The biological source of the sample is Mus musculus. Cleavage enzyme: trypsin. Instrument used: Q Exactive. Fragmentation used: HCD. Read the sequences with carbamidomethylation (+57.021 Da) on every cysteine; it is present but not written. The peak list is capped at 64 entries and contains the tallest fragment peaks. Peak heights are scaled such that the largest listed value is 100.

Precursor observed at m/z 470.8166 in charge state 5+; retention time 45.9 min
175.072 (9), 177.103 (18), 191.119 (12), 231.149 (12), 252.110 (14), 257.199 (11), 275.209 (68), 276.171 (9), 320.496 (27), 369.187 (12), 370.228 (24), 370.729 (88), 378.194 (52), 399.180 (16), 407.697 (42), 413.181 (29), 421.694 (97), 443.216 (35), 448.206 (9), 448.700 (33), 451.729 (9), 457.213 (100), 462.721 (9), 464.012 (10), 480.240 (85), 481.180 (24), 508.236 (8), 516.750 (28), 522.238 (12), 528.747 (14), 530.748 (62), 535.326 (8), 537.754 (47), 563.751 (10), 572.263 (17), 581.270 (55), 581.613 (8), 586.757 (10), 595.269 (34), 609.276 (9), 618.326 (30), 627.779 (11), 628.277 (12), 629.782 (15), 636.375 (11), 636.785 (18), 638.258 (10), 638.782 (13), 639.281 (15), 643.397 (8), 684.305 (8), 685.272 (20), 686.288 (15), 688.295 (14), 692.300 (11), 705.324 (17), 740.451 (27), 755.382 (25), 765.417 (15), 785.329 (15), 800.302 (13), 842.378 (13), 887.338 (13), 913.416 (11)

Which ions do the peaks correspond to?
{"252.11": "NH internal", "257.20": "y2-H2O", "275.21": "y2", "276.17": "b2", "320.50": "y8 3+", "369.19": "y6-H2O 2+", "378.19": "y6 2+", "399.18": "FHN internal", "413.18": "b7-NH3 2+", "421.69": "b7 2+", "443.22": "y7-NH3 2+", "448.21": "b8-H2O 2+", "448.70": "b8-NH3 2+", "451.73": "y7 2+", "457.21": "b8 2+", "480.24": "y8 2+", "481.18": "HNND internal", "522.24": "b9-NH3 2+", "528.75": "y9-H2O 2+", "530.75": "b9 2+", "537.75": "y9 2+", "572.26": "y10-H2O 2+", "581.27": "y10 2+", "586.76": "b10-NH3 2+", "595.27": "b10 2+", "618.33": "y5", "629.78": "b11-H2O 2+", "636.79": "y11-H2O 2+", "638.78": "b11 2+", "639.28": "b11 2+ M+1", "688.30": "b6-NH3", "692.30": "y18 3+", "705.32": "b6", "755.38": "y6", "842.38": "b7", "913.42": "b8"}

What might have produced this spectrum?
KFGEENHAFESDGFHNNDKK 99%

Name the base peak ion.
The ion observed at m/z 457.213 is b8 2+. It represents the first 8 residues (KFGEENHA), charge 2+.

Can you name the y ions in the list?
y2, y5, y6, y7, y8, y9, y10 and y18.

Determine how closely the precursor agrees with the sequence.
The deviation from the calculated m/z of 470.8155 is +2.4 ppm.

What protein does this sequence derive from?
Bile salt export pump (Abcb11, Q9QY30), residues 12 to 31.